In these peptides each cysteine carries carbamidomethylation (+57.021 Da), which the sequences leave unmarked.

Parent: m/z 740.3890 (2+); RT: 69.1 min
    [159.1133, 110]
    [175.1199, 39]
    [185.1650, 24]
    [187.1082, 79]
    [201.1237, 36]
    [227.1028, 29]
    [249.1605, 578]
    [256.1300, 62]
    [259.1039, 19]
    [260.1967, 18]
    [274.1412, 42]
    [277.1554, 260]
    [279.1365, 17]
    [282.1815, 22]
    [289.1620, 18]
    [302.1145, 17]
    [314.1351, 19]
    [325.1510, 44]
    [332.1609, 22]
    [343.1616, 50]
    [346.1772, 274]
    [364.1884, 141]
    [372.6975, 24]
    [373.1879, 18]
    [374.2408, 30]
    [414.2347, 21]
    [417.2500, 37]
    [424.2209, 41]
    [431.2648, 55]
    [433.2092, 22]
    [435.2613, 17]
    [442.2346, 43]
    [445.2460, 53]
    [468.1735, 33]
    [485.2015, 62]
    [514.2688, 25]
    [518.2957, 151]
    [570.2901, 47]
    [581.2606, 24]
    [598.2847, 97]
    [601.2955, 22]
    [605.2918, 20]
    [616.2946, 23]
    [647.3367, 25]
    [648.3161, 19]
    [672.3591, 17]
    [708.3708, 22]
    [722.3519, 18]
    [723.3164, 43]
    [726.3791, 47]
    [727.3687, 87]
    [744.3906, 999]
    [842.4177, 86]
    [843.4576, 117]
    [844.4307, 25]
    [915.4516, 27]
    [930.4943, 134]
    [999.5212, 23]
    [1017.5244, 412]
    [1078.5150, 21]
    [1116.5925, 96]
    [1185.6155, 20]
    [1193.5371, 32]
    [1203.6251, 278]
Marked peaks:
y2+ +LK 260.1967
y3+ +N 374.2408
y4+ +G 431.2648
y5+ +S 518.2957
y6+ +E 647.3367
y7+ +P 744.3906
y7++ 372.6975
y8+ +V 843.4576
y9+ +S 930.4943
y10+ +S 1017.5244
y11+ +V 1116.5925
y12+ +S 1203.6251
b2+ +YL 277.1554
b3+ +S 364.1884
y4-NH3+ 414.2347
y7-H2O+ 726.3791
y7-NH3+ 727.3687
y10-H2O+ 999.5212
y12-H2O+ 1185.6155
b3-H2O+ 346.1772
b4-H2O+ 445.2460
a2+ 249.1605
int. SV-CO 159.1133
int. SV 187.1082
int. LS 201.1237
int. PE 227.1028
int. SVS-H2O 256.1300
int. SGN 259.1039
int. SVS 274.1412
int. PES 314.1351
int. PESGN 485.2015
int. PESGNL 598.2847
Plausible peptides:
1) YLSVSSVPESGNLK: near certain
Mods: none
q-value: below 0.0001
Source protein: Heat shock protein 75 kDa, mitochondrial (101737543, H9U397)
Position in protein: 113-126
Measured neutral mass: 1478.763 Da
Order taken from the database: Y1-L2, L13-K14

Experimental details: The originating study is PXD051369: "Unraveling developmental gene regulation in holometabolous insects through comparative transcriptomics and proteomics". Organism of origin: Bombyx mori. Conditions of this sample: material: whole animal; time: pupa, day 3 post-pupation; stage: pupa. Protease used: trypsin. The fragmentation method was HCD, and the measurements were made on Orbitrap Exploris 480.